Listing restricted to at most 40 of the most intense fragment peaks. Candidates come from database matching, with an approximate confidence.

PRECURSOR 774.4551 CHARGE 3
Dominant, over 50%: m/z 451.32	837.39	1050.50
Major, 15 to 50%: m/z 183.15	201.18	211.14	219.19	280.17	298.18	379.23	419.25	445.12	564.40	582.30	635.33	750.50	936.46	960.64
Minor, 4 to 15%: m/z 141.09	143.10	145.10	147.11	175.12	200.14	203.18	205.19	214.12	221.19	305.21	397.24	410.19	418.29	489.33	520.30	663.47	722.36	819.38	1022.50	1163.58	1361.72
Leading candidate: (+304.21)-NTDSDVNLVVPLSVIK(+304.21)
Match probability: 0.99
Elemental formula: C89[13C]14H177N25[15N]2O32; Calculated mass: 2320.3463 Da; Intensity explained: 77%; Bond coverage: 13 of 15; Source protein: Cap-specific mRNA (nucleoside-2'-O-)-methyltransferase 1 (Cmtr1, Q5U2Z5); Stretches of unproven order: P11-L12
Fragment ions:
PL-CO internal: 183.15
PL internal: 211.14
VN internal: 214.12
PLS-H2O internal: 280.17
PLS internal: 298.18
tag ion: 305.21
VPLS internal: 397.24
b1: 419.25
y1: 451.32
b2: 520.30
y2: 564.40
b3: 635.33
y3: 663.47
b4: 722.36
y4: 750.50
b5-H2O: 819.38
b5: 837.39
b6: 936.46
y6: 960.64
a7: 1022.50
b7: 1050.50
b8: 1163.58
b10: 1361.72

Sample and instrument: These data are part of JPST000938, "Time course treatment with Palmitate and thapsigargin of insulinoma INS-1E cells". This one is from Rattus rattus. Recorded for this sample: material: INS-1E insulinoma cells; strain: INS-1E. Proteins were proteolysed with trypsin. The instrument was LTQ Orbitrap Velos, and the fragmentation method was HCD.